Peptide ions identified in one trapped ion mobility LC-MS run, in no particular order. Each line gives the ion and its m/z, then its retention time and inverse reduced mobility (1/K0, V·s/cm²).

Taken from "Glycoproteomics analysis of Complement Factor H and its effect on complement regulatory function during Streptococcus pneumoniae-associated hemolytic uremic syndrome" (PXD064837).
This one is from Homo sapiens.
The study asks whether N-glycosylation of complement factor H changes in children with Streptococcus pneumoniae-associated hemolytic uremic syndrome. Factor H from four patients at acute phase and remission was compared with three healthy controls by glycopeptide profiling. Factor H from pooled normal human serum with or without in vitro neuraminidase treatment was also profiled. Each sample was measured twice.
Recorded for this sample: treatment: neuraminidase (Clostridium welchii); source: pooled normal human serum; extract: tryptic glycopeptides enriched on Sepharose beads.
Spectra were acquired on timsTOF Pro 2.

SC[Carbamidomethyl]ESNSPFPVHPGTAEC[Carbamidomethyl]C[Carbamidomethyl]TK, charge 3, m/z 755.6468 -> 1/K0 0.912, RT 10.3 min